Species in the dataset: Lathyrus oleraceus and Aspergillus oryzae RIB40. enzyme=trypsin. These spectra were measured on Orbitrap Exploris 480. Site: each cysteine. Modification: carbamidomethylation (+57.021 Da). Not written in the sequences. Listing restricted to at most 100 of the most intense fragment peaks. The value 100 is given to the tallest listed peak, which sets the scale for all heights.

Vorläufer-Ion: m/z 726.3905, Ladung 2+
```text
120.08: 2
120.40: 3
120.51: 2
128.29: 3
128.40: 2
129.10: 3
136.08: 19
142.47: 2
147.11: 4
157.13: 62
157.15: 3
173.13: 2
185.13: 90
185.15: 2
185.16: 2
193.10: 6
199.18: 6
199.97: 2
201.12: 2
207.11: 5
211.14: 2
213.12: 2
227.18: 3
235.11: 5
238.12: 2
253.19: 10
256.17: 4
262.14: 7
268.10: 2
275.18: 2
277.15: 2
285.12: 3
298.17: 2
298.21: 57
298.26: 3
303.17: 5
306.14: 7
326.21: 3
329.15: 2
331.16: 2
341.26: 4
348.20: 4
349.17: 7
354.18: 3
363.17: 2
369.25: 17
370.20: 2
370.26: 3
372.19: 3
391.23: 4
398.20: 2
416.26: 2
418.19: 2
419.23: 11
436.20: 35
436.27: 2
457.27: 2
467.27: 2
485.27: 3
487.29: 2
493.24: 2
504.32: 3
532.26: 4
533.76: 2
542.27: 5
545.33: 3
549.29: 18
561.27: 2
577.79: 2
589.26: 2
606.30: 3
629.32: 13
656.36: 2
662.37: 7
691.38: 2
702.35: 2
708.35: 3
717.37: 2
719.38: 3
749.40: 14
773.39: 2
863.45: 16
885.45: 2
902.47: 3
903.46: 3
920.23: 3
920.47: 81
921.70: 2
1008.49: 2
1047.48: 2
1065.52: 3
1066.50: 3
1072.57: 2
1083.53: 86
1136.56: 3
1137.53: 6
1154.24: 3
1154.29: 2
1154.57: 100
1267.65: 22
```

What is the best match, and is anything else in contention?
ALIAYGNSLISSDK [high]

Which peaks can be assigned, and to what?
129.10 y1-H2O, 136.08 imm(Y), 147.11 y1, 157.13 a2, 173.13 internal SL-CO, 185.13 b2, 199.18 internal LI-CO, 201.12 internal SL, 207.11 internal AY-CO, 227.18 internal LI, 235.11 internal AY, 262.14 y2, 298.21 b3, 331.16 y3-H2O, 341.26 a4, 349.17 y3, 369.25 b4, 372.19 internal GNSL, 418.19 y4-H2O, 436.20 y4, 532.26 y5-NH3, 533.76 y10-NH3²⁺, 542.27 y10²⁺, 549.29 y5, 577.79 y11²⁺, 662.37 y6, 749.40 y7, 773.39 b8-NH3, 863.45 y8, 920.47 y9, 1065.52 y10-H2O, 1066.50 y10-NH3, 1083.53 y10, 1136.56 y11-H2O, 1137.53 y11-NH3, 1154.57 y11, 1267.65 y12